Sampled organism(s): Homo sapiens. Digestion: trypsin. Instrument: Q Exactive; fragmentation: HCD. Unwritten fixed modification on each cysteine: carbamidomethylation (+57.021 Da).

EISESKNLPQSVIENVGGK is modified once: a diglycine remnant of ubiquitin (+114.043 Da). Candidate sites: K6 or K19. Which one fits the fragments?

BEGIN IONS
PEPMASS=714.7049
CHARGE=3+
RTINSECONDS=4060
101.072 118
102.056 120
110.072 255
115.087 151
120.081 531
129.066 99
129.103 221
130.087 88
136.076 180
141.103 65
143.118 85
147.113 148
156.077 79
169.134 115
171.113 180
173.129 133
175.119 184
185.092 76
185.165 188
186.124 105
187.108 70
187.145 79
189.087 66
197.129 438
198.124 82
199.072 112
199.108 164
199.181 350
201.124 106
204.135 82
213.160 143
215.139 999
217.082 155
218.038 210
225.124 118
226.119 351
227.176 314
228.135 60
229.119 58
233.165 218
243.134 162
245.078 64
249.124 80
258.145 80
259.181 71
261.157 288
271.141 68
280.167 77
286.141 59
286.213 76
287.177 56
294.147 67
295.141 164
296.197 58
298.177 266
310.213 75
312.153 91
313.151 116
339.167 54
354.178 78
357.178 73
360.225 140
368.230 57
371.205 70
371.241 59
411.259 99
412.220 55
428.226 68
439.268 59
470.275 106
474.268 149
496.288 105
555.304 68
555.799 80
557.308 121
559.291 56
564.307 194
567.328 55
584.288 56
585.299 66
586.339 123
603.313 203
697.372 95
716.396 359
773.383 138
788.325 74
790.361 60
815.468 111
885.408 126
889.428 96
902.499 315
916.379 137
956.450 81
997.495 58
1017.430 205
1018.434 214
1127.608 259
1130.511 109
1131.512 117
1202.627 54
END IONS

A modification at K6 accounts for y(7) at 716.396, y(9) at 902.499 and y(11) at 1127.608, whereas one at K19 does not. The modified residue is K6: EISESK[+114.0429]NLPQSVIENVGGK.

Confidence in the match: confident
Peak assignments:
* 147.113 = y(1)
* 204.135 = y(2)
* 261.157 = y(3)
* 360.225 = y(4)
* 474.268 = y(5)
* 603.313 = y(6)
* 716.396 = y(7)
* 815.468 = y(8)
* 902.499 = y(9)
* 1127.608 = y(11)
* 564.307 = y(11) 2+
* 243.134 = b(2)
* 129.103 = y(1)-H2O
* 130.087 = y(1)-NH3
* 186.124 = y(2)-H2O
* 187.108 = y(2)-NH3
* 585.299 = y(6)-H2O
* 555.304 = y(11)-H2O 2+
* 555.799 = y(11)-NH3 2+
* 225.124 = b(2)-H2O
* 312.153 = b(3)-H2O
* 997.495 = b(8)-H2O
* 102.056 = a(1)
* 215.139 = a(2)
* 271.141 = internal-NVG
* 295.141 = internal-PQS-H2O
* 313.151 = internal-PQS
* 339.167 = internal-IEN-H2O
* 357.178 = internal-IEN
* 412.220 = internal-PQSV
* 470.275 = internal-K[+114.0429]NL
* 557.308 = internal-SK[+114.0429]NL
* 567.328 = internal-K[+114.0429]NLP
* 101.072 = immonium Q